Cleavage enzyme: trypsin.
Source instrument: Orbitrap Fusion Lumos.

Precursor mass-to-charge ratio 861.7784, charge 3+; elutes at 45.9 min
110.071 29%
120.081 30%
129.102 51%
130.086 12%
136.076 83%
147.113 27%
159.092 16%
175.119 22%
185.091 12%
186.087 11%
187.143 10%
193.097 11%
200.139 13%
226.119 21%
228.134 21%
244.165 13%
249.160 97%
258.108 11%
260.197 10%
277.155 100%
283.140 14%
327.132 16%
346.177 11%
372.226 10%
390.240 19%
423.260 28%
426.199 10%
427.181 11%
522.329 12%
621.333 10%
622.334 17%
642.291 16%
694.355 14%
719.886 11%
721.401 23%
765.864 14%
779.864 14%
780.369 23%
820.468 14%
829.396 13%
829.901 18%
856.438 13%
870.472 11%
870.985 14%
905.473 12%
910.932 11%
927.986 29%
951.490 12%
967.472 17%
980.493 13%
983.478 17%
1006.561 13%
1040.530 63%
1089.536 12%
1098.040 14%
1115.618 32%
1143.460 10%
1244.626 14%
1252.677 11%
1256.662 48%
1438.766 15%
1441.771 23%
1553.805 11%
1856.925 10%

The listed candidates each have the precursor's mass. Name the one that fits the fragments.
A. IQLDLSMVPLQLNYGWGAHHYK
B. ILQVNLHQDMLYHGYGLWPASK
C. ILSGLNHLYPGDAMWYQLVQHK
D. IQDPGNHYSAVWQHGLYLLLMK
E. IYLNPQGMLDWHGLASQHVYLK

Select E (IYLNPQGMLDWHGLASQHVYLK).

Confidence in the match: 0.99
Annotation:
Imm-H: 110.071
y1-18: 129.102
y1-17: 130.086
Imm-Y: 136.076
y1: 147.113
Imm-W: 159.092
QG internal: 186.087
LN-28 internal: 200.139
PQ internal: 226.119
LN internal: 228.134
a2: 249.160
y2: 260.197
b2: 277.155
PQG internal: 283.140
b3-18: 372.226
b3: 390.240
y3: 423.260
y4: 522.329
PQGMLD internal: 642.291
y12^2: 719.886
y16^2: 927.986
y17-17^2: 983.478
y18^2: 1040.530
y10: 1115.618
y11: 1252.677
y12: 1438.766
y13: 1553.805